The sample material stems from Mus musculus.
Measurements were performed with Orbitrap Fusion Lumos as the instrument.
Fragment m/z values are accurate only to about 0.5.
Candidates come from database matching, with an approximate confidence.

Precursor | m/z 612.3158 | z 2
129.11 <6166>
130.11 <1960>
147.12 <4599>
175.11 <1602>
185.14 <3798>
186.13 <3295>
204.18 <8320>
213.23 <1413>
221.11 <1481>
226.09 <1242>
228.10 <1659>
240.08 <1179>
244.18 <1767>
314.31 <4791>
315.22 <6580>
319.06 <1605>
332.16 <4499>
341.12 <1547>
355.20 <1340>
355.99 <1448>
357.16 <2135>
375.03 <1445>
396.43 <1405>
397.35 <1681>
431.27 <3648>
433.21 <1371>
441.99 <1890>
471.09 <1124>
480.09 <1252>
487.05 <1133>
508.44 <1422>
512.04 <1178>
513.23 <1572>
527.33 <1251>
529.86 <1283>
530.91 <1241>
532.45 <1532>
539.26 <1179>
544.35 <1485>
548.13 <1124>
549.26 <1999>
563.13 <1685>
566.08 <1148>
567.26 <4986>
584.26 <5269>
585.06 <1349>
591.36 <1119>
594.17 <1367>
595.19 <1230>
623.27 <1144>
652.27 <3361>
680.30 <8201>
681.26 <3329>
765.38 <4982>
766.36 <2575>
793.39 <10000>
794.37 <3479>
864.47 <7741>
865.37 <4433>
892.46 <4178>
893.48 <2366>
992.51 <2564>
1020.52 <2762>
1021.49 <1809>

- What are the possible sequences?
  QDIRS[Phospho]LQRK
ID confidence: 0.99
Runners-up: none

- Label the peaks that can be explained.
  147.12 [y1], 431.27 [y3], 544.35 [y4], 244.18 [b2], 357.16 [b3], 513.23 [b4], 680.30 [b5], 793.39 [b6], 397.35 [b6²⁺], 129.11 [y1-H2O], 527.33 [y4-NH3], 226.09 [b2-H2O], 539.26 [b8²⁺ or y8-H2O²⁺], 681.26 [b5+i], 794.37 [b6+i]

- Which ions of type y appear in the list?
  y1, y3 and y4.